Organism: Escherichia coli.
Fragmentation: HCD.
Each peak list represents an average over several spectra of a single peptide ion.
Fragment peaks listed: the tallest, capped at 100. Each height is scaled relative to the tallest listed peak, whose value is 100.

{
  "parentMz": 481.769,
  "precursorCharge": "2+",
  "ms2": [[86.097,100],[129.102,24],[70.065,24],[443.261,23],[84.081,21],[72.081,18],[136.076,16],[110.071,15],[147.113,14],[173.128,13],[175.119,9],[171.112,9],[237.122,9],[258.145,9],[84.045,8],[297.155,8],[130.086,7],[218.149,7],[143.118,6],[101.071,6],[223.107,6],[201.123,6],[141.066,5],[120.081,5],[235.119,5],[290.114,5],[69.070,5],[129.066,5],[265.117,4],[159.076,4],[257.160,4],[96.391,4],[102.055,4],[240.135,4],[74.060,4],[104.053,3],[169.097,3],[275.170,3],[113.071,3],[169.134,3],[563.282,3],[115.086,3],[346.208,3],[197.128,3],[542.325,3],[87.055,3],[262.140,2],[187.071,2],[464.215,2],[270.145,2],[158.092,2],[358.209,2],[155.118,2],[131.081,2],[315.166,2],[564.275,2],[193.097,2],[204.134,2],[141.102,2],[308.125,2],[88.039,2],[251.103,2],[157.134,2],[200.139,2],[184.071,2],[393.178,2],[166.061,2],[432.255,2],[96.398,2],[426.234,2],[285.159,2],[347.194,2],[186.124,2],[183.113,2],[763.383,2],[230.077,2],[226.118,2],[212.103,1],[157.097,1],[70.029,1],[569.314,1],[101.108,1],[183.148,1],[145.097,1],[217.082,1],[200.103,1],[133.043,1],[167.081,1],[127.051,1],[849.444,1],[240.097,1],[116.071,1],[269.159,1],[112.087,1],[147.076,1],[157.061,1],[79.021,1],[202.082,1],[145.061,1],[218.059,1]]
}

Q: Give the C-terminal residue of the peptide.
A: Lysine (K)

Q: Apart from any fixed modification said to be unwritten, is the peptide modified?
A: No, nothing to report.

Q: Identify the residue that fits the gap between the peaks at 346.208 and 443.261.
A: Observed 97.053, residue mass 97.053, matched to proline (P).

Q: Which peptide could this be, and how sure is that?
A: IGSYVPAQK
Estimated confidence: 99%

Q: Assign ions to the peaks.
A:
mz,ion
70.065,Imm-P
72.081,Imm-V
84.045,Imm-Q-NH3
84.081,Imm-K-NH3
86.097,Imm-L/I
101.071,Imm-Q
101.108,Imm-K
127.051,GS-H2O internal
129.102,y1-H2O
130.086,y1-NH3
136.076,Imm-Y
141.102,PA-CO internal
143.118,a2
145.061,GS internal
147.113,y1
169.097,PA internal
169.134,VP-CO internal
171.112,b2
197.128,VP internal
200.103,AQ internal
223.107,SY-CO internal
240.135,b3-H2O
251.103,SY internal
257.160,y2-H2O
258.145,b3
275.170,y2
290.114,GSY-H2O internal
297.155,PAQ internal
308.125,GSY internal
346.208,y3
426.234,y4-NH3
443.261,y4
542.325,y5
849.444,y8

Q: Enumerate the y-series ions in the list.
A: y1, y2, y3, y4, y5 and y8.

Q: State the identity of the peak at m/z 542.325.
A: m/z 542.325 corresponds to y5, i.e. the last 5 residues (VPAQK), charge 1+.

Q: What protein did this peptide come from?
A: DNA mismatch repair protein MutS (mutS, P23909), residues 636 to 644.

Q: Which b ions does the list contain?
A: b2 and b3.